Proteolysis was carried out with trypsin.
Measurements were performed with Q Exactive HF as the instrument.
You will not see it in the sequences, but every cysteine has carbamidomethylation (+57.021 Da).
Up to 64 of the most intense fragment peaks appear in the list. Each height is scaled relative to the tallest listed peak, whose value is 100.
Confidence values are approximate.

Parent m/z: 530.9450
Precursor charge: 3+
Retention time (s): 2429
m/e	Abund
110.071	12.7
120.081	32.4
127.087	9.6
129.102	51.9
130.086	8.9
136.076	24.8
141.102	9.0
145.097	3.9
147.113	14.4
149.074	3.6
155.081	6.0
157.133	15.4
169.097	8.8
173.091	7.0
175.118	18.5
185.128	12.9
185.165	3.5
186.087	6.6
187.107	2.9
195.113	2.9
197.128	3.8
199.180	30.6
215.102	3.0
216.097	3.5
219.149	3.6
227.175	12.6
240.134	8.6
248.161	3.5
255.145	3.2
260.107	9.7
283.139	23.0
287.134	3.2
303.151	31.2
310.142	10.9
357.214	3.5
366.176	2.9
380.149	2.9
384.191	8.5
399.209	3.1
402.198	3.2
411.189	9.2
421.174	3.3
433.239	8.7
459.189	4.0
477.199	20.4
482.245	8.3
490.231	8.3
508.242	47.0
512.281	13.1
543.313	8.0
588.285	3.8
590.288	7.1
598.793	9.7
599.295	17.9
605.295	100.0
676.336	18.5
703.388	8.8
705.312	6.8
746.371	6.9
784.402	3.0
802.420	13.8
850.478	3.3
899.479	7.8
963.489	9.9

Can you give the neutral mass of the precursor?
Taking the proton mass 1.00728 off the m/z and then multiplying by 3 gives 1589.813 Da.

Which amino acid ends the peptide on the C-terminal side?
Lysine, written K.

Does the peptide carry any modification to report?
Yes. Modification list: dioxidation on M13.

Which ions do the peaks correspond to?
147.113 y1 +K | 310.142 y2 +M[Dioxidation] | 411.189 y3 +T | 508.242 y4 +P | 605.295 y5 +P | 303.151 y5++ | 676.336 y6 +A | 260.107 b2 +MQ | 129.102 y1-H2O | 130.086 y1-NH3 | 490.231 y4-H2O | 784.402 b7-H2O | 357.214 int. TALA | 459.189 int. PPTM[Dioxidation]

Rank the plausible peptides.
MQKEITALAPPTM[Dioxidation]K (90%)

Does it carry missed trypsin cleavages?
The chain stayed uncut after K3, which makes 1.